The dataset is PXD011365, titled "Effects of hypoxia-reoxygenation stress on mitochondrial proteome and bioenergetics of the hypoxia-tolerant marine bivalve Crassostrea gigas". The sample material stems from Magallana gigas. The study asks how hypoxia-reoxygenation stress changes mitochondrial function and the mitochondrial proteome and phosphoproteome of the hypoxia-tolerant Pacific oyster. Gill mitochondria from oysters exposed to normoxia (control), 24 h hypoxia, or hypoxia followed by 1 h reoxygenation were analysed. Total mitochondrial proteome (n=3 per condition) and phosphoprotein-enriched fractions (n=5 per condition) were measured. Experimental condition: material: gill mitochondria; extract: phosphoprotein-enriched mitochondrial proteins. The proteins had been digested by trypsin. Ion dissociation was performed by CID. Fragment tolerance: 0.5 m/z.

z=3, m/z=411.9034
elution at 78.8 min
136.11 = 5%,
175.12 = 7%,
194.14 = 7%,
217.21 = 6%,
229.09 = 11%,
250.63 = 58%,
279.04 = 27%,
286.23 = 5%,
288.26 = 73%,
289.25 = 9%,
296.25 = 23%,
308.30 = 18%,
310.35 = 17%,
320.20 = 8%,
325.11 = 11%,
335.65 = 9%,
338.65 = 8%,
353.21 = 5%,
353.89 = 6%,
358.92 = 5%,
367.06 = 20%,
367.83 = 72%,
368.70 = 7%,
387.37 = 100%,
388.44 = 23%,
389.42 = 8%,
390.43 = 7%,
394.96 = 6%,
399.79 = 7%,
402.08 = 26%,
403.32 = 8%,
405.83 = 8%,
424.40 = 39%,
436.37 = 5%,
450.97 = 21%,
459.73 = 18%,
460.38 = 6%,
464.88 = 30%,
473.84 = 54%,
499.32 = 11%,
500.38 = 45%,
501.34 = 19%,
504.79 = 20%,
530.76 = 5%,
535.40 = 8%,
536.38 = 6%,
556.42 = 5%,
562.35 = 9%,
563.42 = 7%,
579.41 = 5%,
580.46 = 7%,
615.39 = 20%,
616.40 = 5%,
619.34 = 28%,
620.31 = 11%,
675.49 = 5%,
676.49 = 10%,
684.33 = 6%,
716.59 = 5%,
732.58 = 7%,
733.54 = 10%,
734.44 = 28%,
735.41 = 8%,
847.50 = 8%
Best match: YREGLDLVLR
Confidence in the match: high
Elemental formula: C55H92N16O16 | Calculated mass: 1232.6877 Da | Precursor mass error: +0.5 ppm | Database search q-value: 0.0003 | Precursor neutral mass: 1232.688 Da
Peak identities: [(175.12, "y1+"), (194.14, "y3++"), (250.63, "y4++"), (288.26, "y2+"), (308.30, "y5++"), (310.35, "b5++"), (320.20, "b2+"), (367.83, "b6++"), (387.37, "y3+"), (388.44, "y3+ isotope"), (424.40, "b7++"), (464.88, "b8-H2O++"), (473.84, "b8++"), (500.38, "y4+"), (501.34, "y4+ isotope"), (615.39, "y5+"), (616.40, "y5+ isotope"), (619.34, "b5+"), (620.31, "b5+ isotope"), (734.44, "b6+"), (735.41, "b6+ isotope"), (847.50, "b7+")]